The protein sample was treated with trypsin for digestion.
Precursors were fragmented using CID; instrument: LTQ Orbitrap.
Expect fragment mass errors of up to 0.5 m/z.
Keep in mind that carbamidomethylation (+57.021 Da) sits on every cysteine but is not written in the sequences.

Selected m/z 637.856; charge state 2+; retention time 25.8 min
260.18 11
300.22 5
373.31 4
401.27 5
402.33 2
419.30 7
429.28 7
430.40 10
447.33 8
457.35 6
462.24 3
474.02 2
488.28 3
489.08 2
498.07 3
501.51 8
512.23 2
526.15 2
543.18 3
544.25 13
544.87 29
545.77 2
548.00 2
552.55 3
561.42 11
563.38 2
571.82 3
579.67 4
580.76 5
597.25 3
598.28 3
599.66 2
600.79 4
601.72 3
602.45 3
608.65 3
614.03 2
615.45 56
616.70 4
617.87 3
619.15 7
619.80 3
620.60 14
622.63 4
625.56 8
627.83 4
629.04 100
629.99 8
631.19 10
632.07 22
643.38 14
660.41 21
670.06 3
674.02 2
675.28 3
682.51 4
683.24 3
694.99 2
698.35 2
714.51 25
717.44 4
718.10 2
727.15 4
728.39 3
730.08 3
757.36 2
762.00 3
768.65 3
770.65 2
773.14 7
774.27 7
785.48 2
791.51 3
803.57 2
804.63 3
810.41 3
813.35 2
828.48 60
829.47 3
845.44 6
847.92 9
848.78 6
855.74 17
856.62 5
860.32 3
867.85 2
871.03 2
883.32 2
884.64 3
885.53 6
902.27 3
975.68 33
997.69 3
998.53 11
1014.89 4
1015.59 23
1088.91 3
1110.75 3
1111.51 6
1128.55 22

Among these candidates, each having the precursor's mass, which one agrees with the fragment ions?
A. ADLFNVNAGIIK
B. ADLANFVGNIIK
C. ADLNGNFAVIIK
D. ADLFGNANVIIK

A
Compare the matched b and y ions: 21 for A, 14 for B, 15 for C and 15 for D.

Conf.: secure, 99%
Annotated peaks: 260.18 [y2], 373.31 [y3], 430.40 [y4], 501.51 [y5], 615.45 [y6], 714.51 [y7], 828.48 [y8], 975.68 [y9], 544.87 [y10 2+], 300.22 [b3], 447.33 [b4], 561.42 [b5], 660.41 [b6], 845.44 [b8], 1015.59 [b10], 1128.55 [b11], 429.28 [b4-H2O], 544.25 [b5-NH3], 643.38 [b6-NH3], 885.53 [b9-NH3], 998.53 [b10-NH3], 1110.75 [b11-H2O], 419.30 [a4], 629.04 [parent-H2O 2+], 829.47 [y8 M+1]